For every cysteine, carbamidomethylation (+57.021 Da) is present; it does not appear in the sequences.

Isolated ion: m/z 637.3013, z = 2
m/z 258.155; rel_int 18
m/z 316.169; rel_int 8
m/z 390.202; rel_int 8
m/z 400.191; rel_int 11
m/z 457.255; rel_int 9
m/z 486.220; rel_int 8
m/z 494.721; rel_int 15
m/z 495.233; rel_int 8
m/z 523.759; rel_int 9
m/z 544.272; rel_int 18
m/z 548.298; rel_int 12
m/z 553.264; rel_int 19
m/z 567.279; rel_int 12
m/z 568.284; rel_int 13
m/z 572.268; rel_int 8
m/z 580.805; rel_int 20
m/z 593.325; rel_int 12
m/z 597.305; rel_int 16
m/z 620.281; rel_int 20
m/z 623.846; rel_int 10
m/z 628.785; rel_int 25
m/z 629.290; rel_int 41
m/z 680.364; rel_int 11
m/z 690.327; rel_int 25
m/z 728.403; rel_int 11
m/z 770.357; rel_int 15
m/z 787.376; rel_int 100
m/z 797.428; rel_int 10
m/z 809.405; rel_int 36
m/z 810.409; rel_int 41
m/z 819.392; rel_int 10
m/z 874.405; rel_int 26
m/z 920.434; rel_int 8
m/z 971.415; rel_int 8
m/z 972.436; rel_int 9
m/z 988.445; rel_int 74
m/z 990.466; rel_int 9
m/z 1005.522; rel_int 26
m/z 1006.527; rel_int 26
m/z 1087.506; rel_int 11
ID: WVNSPHYNTR (0.99)
Mods: none
Matched intensity: 49%
Bond coverage: 7 of 9
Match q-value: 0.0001
Order not shown by the fragments: N8-R10
Interpreted peaks: 390.202 y3, 553.264 y4, 690.327 y5, 787.376 y6, 874.405 y7, 988.445 y8, 494.721 y8^2+, 1087.506 y9, 544.272 y9^2+, 400.191 b3, 770.357 y6-17, 971.415 y8-17, 486.220 y8-17^2+, 258.155 a2, 628.785 precursor-17^2+

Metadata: Sample conditions: organism: Macaca fascicularis; material: sperm. The sample was digested using trypsin. Mass spectrometer used: timsTOF Pro.